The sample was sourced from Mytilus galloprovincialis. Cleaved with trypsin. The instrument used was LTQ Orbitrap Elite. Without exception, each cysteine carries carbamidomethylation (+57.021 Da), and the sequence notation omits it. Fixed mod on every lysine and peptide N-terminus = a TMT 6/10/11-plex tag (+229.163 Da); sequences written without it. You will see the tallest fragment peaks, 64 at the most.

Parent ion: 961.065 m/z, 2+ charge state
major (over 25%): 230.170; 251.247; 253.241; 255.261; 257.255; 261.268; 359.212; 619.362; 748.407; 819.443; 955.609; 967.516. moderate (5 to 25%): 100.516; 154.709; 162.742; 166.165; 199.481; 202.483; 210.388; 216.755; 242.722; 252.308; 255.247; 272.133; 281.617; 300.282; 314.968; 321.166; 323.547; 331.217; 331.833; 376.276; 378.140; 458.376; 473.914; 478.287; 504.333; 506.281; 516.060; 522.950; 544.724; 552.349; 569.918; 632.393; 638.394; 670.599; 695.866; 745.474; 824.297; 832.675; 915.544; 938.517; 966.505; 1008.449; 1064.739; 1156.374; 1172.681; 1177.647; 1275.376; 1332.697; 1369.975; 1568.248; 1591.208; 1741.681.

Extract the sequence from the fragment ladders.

From precursor m/z 961.065 and charge 2+, the neutral mass comes to 1920.115 Da.

The y series goes from the C-terminus, and its starting value is water plus a proton (19.018):
y1 376.276: +357.258 = K(+229.16)
y2 504.333: +128.057 = Q
y3 632.393: +128.060 = Q
y4 745.474: +113.081 = L/I
y6 955.609: +210.135 = a mass that would fit L/I + P
From the last y ion up to MH+: 965.51 = a gap that this step does not resolve

b series from the N-terminal end, starting value H+ (1.007):
b1 359.212: +358.205 = E with the terminal +229.16
b2 506.281: +147.069 = F
b3 619.362: +113.081 = L/I
b4 748.407: +129.045 = E
b5 819.443: +71.036 = A
b6 966.505: +147.062 = F

Reading, N- to C-terminus: EFLEAF{210.135}LQQK (unresolved stretches are given as masses). Leu and Ile weigh the same, so both are written L.

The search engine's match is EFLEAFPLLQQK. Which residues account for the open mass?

210.135 Da is PL, whose residues add up to 210.137.
Calculated mass 1920.113 Da; observed 1920.115 Da.

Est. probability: 99%
Matched peaks: {"whole tag": 230.17, "a1": 331.22, "b1": 359.21, "y1": 376.28, "a2": 478.29, "y2": 504.33, "b2": 506.28, "b3": 619.36, "y3": 632.39, "y4": 745.47, "b4": 748.41, "b5": 819.44, "a6": 938.52, "y6": 955.61, "b6": 966.51}